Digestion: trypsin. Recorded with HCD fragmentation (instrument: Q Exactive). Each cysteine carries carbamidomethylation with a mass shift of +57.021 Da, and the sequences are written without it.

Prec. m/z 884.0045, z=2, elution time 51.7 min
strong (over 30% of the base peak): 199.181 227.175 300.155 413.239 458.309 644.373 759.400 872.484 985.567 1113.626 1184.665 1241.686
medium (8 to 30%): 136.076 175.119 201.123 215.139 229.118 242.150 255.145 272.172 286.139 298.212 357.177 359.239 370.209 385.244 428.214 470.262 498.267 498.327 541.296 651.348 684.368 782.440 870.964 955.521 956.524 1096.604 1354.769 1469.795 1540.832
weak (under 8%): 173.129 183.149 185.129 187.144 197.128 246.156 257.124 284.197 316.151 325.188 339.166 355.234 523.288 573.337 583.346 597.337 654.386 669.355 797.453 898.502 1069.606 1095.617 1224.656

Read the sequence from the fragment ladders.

Converting the precursor at m/z 884.0045 (2+) to neutral mass gives 1765.994 Da.

From a start of water plus a proton (19.018), the y ions read from the C-terminal end:
y1 175.119: +156.101 = R
y2 246.156: +71.037 = A
y3 359.239: +113.083 = L/I
y4 458.309: +99.070 = V
y5 573.337: +115.028 = D
y6 644.373: +71.036 = A
y7 759.400: +115.027 = D
y8 872.484: +113.084 = L/I
y9 985.567: +113.083 = L/I
y10 1113.626: +128.059 = Q
y11 1184.665: +71.039 = A
y12 1241.686: +57.021 = G
y13 1354.769: +113.083 = L/I
y14 1469.795: +115.026 = D
y15 1540.832: +71.037 = A
Subtract the last y ion from the whole peptide (MH+): 226.17 = maybe L/I + L/I

Here is the b series, read from the N-terminus and starting from a proton (1.007):
b2 227.175: +226.168 = maybe L/I + L/I
b3 298.212: +71.037 = A
b4 413.239: +115.027 = D
b6 583.346: +170.107 = maybe A + V, or G + L/I; order not shown
b7 654.386: +71.040 = A
b8 782.440: +128.054 = Q

Combined: [gap 226.168]ADLGAQLLDADVLAR. These steps give only the mass of each gap. Mass does not tell L from I, so L stands for either.

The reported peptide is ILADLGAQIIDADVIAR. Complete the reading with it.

Gap 226.168 -> IL (226.168)
Whole peptide: calculated 1765.994 Da, measured 1765.994.

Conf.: high
Fragment matches: y12 = 1241.686, y8 = 872.484, b2 = 227.175, y9 = 985.567, y10 = 1113.626, a2 = 199.181, b4 = 413.239, y6 = 644.373, int. LAD = 300.155, y7 = 759.400, y11 = 1184.665, y4 = 458.309, y13 = 1354.769, y1 = 175.119, y15 = 1540.832, y14 = 1469.795, int. ADLG = 357.177, y10-NH3 = 1096.604, a4 = 385.244, int. QIID = 470.262, int. DL-CO = 201.123, int. DLG = 286.139, int. QI = 242.150, int. LGAQ = 370.209, b3 = 298.212, y3 = 359.239, b8 = 782.440, int. DL = 229.118, y5 = 573.337, y10-H2O = 1095.617, y2 = 246.156, int. GAQ = 257.124, b7 = 654.386, y12-NH3 = 1224.656, int. QII = 355.234, int. LA = 185.129, b6 = 583.346, int. VIA = 284.197